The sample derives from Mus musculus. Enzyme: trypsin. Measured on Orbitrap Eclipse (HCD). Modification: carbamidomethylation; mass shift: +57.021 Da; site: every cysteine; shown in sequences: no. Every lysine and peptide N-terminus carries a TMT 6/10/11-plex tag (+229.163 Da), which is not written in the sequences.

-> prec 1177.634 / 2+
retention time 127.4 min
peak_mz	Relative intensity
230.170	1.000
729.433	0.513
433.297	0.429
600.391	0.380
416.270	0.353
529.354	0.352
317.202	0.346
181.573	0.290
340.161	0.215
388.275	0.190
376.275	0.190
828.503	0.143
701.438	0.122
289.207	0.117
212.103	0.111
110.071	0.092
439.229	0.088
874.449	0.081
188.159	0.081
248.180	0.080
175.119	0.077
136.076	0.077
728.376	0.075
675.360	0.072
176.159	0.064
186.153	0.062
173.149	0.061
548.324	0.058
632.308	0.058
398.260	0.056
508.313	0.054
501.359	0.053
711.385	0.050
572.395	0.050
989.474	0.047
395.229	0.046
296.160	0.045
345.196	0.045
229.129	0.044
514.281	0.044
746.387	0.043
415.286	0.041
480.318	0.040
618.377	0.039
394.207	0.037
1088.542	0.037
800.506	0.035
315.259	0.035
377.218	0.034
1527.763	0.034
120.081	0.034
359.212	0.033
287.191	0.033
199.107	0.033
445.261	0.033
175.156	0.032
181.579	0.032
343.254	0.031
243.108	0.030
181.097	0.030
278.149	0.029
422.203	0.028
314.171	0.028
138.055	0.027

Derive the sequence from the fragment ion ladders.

The 2+ precursor at m/z 1177.634 corresponds to a neutral mass of 2353.253 Da.

y ladder (C-terminus first), start = water + proton (19.018):
y1 376.275: +357.257 = K(+229.16)
y2 433.297: +57.022 = G
y3 548.324: +115.027 = perhaps D
y4 711.385: +163.061 = Y
y5 874.449: +163.064 = Y
y6 989.474: +115.025 = D
y7 1088.542: +99.068 = V
Gap between the last y ion and the whole peptide (MH+): 1265.72 = an unassigned stretch

b fragments, read from the N-terminus, starting with one proton (1.007):
b1 317.202: +316.195 = S with the terminal +229.16
b2 416.270: +99.068 = V
b3 529.354: +113.084 = L/I
b4 600.391: +71.037 = A
b5 729.433: +129.042 = E
b6 828.503: +99.070 = V

Given the precursor mass, the b ion at 828.503 and the y ion at 1088.542 break bonds that are 438.22 apart: an unassigned stretch

What the steps support is SVLAEV<gap 438.22>VDYY<gap 115.027>GK; they leave the rest open. Mass does not tell L from I, so L stands for either.

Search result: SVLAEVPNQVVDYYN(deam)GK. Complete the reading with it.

- PNQV: calculated 438.223, observed 438.22
- N(deam): calculated 115.027, observed 115.027
The whole peptide comes to 2353.257 Da, against 2353.253 measured.

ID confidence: almost certain
Labelled peaks:
* 136.08 = imm Y
* 212.10 = int(PN)
* 230.17 = intact tag
* 243.11 = int(NQ)
* 289.21 = a1
* 296.16 = int(LAE-H2O)
* 314.17 = int(LAE)
* 317.20 = b1
* 340.16 = int(PNQ)
* 376.28 = y1
* 388.28 = a2
* 398.26 = b2-H2O
* 415.29 = y2-H2O
* 416.27 = b2
* 433.30 = y2
* 439.23 = int(VPNQ)
* 501.36 = a3
* 529.35 = b3
* 548.32 = y3
* 572.40 = a4
* 600.39 = b4
* 701.44 = a5
* 711.39 = y4
* 729.43 = b5
* 800.51 = a6
* 828.50 = b6
* 874.45 = y5
* 989.47 = y6
* 1088.54 = y7